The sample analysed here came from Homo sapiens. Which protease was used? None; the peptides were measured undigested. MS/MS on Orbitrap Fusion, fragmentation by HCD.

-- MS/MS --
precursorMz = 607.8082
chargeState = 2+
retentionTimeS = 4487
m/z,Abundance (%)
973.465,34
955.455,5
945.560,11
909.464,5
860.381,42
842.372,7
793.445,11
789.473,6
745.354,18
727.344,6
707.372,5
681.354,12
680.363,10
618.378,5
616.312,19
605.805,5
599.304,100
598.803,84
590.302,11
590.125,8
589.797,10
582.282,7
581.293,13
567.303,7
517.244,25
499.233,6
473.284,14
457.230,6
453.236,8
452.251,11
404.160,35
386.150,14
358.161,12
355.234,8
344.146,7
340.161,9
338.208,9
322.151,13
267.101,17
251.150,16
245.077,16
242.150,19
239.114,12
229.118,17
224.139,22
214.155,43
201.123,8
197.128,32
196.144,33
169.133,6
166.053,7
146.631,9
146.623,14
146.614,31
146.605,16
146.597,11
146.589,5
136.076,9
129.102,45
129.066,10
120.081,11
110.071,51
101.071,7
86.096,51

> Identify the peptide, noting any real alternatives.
{"QLLDEVLHTM[+15.9949]": 0.99}

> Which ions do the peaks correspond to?
| m/z | ion |
|---|---|
| 599.304 | b(5) |
| 598.803 | p-18^2 |
| 86.096 | L/I immonium |
| 110.071 | H immonium |
| 214.155 | a(2) |
| 860.381 | y(7) |
| 404.160 | y(3) |
| 973.465 | y(8) |
| 517.244 | y(4) |
| 224.139 | b(2)-18 |
| 616.312 | y(5) |
| 242.150 | b(2) |
| 745.354 | y(6) |
| 229.118 | int. LD |
| 267.101 | y(2) |
| 245.077 | int. DE |
| 251.150 | int. LH |
| 386.150 | y(3)-18 |
| 581.293 | b(5)-18 |
| 358.161 | int. LDE |
| 239.114 | int. HT |
| 681.354 | y(6)-64 |
| 452.251 | b(4)-18 |
| 793.445 | b(7)-18 |
| 680.363 | b(6)-18 |
| 340.161 | y(3)-64 |
| 338.208 | b(3)-17 |
| 355.234 | b(3) |
| 201.123 | int. LD-28 |
| 453.236 | b(4)-17 |
| 842.372 | y(7)-18 |
| 101.071 | a(1) |
| 582.282 | b(5)-17 |
| 344.146 | int. DEV |
| 166.053 | y(1) |
| 457.230 | int. LDEV |
| 499.233 | y(4)-18 |
| 727.344 | y(6)-18 |
| 909.464 | y(8)-64 |
| 955.455 | y(8)-18 |

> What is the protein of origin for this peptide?
Mothers against decapentaplegic homolog 4 (SMAD4, Q13485), residues 534 to 543.

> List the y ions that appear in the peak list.
y1, y2, y3, y4, y5, y6, y7 and y8.

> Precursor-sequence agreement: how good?
With a calculated m/z of 607.8079, the error comes to +0.5 ppm.

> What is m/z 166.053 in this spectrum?
The peak at m/z 166.053 belongs to y(1), i.e. the last residue (M), charge 1+.